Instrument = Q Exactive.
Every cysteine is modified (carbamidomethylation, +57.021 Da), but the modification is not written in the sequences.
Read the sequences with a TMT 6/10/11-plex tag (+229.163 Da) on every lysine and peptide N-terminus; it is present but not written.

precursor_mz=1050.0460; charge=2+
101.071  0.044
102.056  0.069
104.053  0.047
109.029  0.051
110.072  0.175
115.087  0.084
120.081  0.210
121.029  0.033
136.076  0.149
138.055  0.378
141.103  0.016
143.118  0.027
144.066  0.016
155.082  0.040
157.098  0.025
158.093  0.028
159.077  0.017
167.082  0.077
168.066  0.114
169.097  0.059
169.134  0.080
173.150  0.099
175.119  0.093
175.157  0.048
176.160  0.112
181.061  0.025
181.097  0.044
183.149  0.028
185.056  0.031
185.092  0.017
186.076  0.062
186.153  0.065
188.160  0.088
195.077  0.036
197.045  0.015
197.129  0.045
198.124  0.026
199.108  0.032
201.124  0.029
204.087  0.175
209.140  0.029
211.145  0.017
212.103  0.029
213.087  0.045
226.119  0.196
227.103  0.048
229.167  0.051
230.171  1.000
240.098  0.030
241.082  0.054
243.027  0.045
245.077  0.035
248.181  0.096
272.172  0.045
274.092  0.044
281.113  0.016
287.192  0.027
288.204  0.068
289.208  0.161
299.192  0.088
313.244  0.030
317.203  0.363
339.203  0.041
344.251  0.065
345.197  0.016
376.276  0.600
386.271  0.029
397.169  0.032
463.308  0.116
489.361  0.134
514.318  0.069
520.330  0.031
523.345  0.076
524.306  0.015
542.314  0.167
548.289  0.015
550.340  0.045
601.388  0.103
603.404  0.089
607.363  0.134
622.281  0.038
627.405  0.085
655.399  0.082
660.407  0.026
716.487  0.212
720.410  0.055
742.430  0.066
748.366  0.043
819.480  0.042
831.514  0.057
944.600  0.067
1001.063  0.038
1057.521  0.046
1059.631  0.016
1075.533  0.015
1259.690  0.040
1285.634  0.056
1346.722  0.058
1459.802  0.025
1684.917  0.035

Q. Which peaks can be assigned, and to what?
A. 376.276 = y1 | 489.361 = y2 | 603.404 = y3 | 716.487 = y4 | 831.514 = y5 | 944.600 = y6 | 1059.631 = y7 | 317.203 = b1 | 542.314 = b3 | 655.399 = b4 | 742.430 = b5 | 1259.690 = y9-H3PO4 | 1346.722 = y10-H3PO4 | 1459.802 = y11-H3PO4 | 1684.917 = y13-H3PO4 | 524.306 = b3-H2O | 1057.521 = b8-H3PO4 | 1285.634 = b10-H3PO4 | 289.208 = a1 | 514.318 = a3 | 627.405 = a4 | 1001.063 = p-H3PO4 2+ | 339.203 = PQI internal | 101.071 = immonium Q | 104.053 = immonium M | 230.171 = whole tag

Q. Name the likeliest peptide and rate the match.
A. SPQISMS(ph)DIDLNLK, strong, 95%

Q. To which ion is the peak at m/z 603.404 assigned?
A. The ion y3 accounts for m/z 603.404: the last 3 residues (NLK), charge 1+.

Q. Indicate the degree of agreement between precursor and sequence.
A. The calculated m/z comes out at 1050.0466, for an error of -0.6 ppm.